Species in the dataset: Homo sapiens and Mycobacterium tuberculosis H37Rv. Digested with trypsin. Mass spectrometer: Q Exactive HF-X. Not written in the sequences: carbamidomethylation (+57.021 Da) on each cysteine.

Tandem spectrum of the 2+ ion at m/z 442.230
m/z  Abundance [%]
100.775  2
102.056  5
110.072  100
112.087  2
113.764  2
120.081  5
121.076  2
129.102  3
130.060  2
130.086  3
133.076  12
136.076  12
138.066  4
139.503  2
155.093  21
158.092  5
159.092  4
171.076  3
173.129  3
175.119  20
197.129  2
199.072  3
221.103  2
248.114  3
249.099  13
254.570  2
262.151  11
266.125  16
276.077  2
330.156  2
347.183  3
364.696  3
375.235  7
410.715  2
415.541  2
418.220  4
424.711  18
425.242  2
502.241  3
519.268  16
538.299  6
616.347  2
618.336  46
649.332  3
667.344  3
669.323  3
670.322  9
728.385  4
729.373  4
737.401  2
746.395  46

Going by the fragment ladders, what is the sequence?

With m/z 442.230 and charge 2+, the precursor has a neutral mass of 882.445 Da.

In the y series, reading runs from the C-terminus and begins at water plus a proton (19.018):
y1 175.119: +156.101 = R
y3 418.220: +243.101 = a gap, perhaps D + Q, or E + N, or G + W
y4 519.268: +101.048 = T
y5 618.336: +99.068 = V
y6 746.395: +128.059 = Q
Last y -> MH+ (whole peptide): 137.06 = H

These singly charged ions give only part of the sequence: HQVT[gap 243.101]R.

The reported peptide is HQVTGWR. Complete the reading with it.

243.101 Da is GW, whose residues add up to 243.101.
The peptide's calculated mass is 882.446 Da.

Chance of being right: 99%
Annotated peaks: imm(H) (110.072) | imm(R-NH3) (112.087) | y_1-NH3 (158.092) | imm(W) (159.092) | y_1 (175.119) | b_2-H2O (248.114) | b_2-NH3 (249.099) | b_2 (266.125) | b_3-H2O (347.183) | y_6-H2O++ (364.696) | y_3 (418.220) | y_4-NH3 (502.241) | y_4 (519.268) | y_5 (618.336) | y_6-H2O (728.385) | y_6-NH3 (729.373) | y_6 (746.395)